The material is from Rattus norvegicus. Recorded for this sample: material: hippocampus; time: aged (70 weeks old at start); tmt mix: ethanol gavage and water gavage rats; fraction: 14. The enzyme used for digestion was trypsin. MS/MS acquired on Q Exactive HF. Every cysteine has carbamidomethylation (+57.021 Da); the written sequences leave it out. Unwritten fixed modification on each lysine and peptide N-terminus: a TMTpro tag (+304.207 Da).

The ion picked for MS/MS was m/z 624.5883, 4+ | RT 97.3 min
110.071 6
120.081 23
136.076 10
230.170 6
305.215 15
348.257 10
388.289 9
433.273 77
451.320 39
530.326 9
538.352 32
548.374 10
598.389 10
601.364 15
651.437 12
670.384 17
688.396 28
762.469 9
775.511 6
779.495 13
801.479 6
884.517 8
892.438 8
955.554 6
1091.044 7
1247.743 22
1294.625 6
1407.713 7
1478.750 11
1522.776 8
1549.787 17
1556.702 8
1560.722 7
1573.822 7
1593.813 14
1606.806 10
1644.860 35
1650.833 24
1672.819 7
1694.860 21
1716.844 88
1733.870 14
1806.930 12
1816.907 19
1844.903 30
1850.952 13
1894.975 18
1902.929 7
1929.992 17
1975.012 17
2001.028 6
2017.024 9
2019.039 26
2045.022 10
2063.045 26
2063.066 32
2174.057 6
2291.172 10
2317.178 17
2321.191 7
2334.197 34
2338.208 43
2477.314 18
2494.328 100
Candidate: QPASLTAALTAAYDQLSK plus a calcium ion in place of two protons (+37.947 Da), site not determined (90%)
Protein's organism: Rattus norvegicus
Ion assignments: 136.076 [Imm-Y], 305.215 [tag ion], 433.273 [b1+], 451.320 [y1+], 530.326 [b2+], 538.352 [y2+], 601.364 [b3+], 651.437 [y3+], 670.384 [b4-H2O+], 688.396 [b4+], 762.469 [y4-NH3+], 779.495 [y4+], 801.479 [b5+], 884.517 [b6-H2O+], 955.554 [b7-H2O+], 1522.776 [y11+], 1593.813 [y12+], 1694.860 [y13+], 1716.844 [b14+], 1816.907 [a15+], 1844.903 [b15+], 1894.975 [y15+], 2017.024 [a17+], 2045.022 [b17+], 2063.066 [y17+]